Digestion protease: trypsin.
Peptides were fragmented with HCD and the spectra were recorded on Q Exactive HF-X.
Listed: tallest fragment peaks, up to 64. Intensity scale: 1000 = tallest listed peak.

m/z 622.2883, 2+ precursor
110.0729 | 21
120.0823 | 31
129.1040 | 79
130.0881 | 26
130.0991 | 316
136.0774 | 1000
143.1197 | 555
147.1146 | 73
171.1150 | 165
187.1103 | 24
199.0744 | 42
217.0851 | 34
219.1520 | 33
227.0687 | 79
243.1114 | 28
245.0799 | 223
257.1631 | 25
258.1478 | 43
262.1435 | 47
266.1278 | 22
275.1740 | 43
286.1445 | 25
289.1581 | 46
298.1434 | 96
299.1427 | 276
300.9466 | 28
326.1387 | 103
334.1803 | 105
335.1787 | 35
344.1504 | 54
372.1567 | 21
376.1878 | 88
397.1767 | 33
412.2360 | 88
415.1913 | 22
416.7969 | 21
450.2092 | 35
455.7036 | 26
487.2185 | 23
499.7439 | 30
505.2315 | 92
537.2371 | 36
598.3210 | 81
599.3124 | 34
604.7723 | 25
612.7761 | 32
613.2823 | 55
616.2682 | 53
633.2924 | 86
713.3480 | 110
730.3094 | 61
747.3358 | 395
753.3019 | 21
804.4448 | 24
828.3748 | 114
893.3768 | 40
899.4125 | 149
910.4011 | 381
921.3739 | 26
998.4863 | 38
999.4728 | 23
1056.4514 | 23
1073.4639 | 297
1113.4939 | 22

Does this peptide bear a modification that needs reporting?
No modifications to list.

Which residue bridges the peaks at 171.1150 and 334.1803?
A gap of 163.0653 fits tyrosine (Y), residue mass 163.0633.

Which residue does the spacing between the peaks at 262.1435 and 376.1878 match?
Gap: 114.0443 | Match: asparagine (N) | Residue mass: 114.0429

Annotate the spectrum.
136.0774 immonium Y
143.1197 a2
747.3358 y6
910.4011 y7
1073.4639 y8
171.1150 b2
334.1803 b3
505.2315 y4
376.1878 y3
633.2924 y5
129.1040 y1-H2O
147.1146 y1
730.3094 y6-NH3
613.2823 precursor-H2O(2+)
616.2682 y5-NH3
262.1435 y2
893.3768 y7-NH3
537.2371 y8(2+)
243.1114 int(NQ)
455.7036 y7(2+)
130.0881 y1-NH3
487.2185 y4-H2O
372.1567 int(NQE)

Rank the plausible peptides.
#1 GIYYNQENDK - 99%

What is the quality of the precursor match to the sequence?
Expected m/z 622.2831; deviation +8.3 ppm.

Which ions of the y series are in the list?
y1, y2, y3, y4, y5, y6, y7 and y8.

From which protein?
DNA-directed RNA polymerase subunit beta (rpoB, A0AB35G0Y6, Leuconostoc gelidum), residues 143 to 152 (not unique: other genes encoding it, 1).

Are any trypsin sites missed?
Missed sites: 0.